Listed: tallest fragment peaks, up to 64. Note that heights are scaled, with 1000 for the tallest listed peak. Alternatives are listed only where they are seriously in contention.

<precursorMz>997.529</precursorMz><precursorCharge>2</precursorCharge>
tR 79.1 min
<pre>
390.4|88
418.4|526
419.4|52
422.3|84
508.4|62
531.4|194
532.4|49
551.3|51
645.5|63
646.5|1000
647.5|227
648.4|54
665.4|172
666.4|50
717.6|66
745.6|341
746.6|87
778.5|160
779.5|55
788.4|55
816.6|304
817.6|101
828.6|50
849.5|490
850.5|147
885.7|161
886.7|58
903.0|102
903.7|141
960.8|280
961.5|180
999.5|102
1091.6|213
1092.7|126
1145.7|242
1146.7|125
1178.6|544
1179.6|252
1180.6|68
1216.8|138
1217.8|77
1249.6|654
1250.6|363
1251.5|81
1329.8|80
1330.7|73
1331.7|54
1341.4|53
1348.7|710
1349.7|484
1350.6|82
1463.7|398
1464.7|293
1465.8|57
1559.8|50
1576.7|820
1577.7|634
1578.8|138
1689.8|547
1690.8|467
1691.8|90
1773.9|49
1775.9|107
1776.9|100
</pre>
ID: [+304.2054]-ILDVASLEALNEC[+57.0215]SR
Estimated probability: 99%
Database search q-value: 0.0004; Stretches of unproven order: L7-E8, C13-R15
Peak assignments:
y3: 422.3
y4: 551.3
y5: 665.4
y6: 778.5
y7: 849.5
y9: 1091.6
y10: 1178.6
y11: 1249.6
y12: 1348.7
y13: 1463.7
y14: 1576.7
b1: 418.4
b2: 531.4
b3: 646.5
b4: 745.6
b5: 816.6
b6: 903.7
b8: 1145.7
b9: 1216.8
b10: 1329.8
y14-NH3: 1559.8
b6-H2O: 885.7
a1: 390.4
a4: 717.6
b1 M+1: 419.4
b2 M+1: 532.4
b3 M+1: 647.5
y5 M+1: 666.4
b4 M+1: 746.6
y6 M+1: 779.5
b5 M+1: 817.6
y7 M+1: 850.5
b6-H2O M+1: 886.7
y9 M+1: 1092.7
b8 M+1: 1146.7
y10 M+1: 1179.6
b9 M+1: 1217.8
y11 M+1: 1250.6
y12 M+1: 1349.7
y13 M+1: 1464.7
y14 M+1: 1577.7

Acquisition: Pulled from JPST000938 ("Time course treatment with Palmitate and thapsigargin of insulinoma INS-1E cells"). Sample organism: Rattus rattus. The sample: material: INS-1E insulinoma cells; strain: INS-1E. Digest: trypsin. Instrument = LTQ Orbitrap Velos; fragmentation = CID. Low-resolution MS/MS; allow 0.5 m/z on fragment masses.